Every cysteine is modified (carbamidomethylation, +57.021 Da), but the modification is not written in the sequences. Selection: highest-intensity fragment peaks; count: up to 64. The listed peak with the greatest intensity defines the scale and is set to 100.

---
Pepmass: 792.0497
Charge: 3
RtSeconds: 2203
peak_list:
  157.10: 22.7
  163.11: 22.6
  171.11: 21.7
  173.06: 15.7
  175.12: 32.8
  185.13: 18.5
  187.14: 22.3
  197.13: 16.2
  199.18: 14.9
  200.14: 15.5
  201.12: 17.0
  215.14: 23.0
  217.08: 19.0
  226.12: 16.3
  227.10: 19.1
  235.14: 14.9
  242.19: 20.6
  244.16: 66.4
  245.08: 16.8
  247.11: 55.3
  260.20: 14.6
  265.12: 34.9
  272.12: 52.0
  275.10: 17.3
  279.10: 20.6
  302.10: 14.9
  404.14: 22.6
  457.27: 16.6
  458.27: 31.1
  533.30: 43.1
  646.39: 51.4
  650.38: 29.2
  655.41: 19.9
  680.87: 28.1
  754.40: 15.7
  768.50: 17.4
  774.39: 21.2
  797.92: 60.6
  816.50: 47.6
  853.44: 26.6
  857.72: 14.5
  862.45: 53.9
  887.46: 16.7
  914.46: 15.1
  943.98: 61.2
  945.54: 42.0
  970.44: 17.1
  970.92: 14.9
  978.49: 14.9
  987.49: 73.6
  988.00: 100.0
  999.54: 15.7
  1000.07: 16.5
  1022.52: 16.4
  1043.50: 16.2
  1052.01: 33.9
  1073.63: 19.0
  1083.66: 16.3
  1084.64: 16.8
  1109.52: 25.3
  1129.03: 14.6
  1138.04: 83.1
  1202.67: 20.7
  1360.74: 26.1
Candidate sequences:
1. VGDESYESFSAEKEGILSSLAR (99%)
Chemical formula: C102H160N26O39
Share of listed intensity explained: 60%
Bond coverage: 16 of 21
Protein: alanine transaminase (LOC107821527, A0A1S4CQD2)
Observed mass: 2373.127 Da
Annotation:
175.12  y1
533.30  y5
646.39  y6
816.50  y8
945.54  y9
1073.63  y10
1202.67  y11
1360.74  y13
680.87  y13(2+)
754.40  y14(2+)
797.92  y15(2+)
862.45  y16(2+)
943.98  y17(2+)
987.49  y18(2+)
1052.01  y19(2+)
1109.52  y20(2+)
1138.04  y21(2+)
157.10  b2
272.12  b3
853.44  y16-H2O(2+)
978.49  y18-H2O(2+)
1043.50  y19-NH3(2+)
1129.03  y21-H2O(2+)
171.11  GI internal
173.06  GD internal
185.13  LA internal
201.12  LS internal
217.08  ES internal
245.08  DE internal
302.10  GDE internal
988.00  y18(2+) isotope

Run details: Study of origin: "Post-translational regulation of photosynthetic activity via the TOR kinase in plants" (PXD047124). Sample origin: Nicotiana benthamiana. Sample conditions: material: leaf; treatment: biotin labelling; extract: streptavidin enrichment of biotinylated proteins. Peptides were generated by digestion with trypsin. Which instrument and fragmentation? Q Exactive and HCD.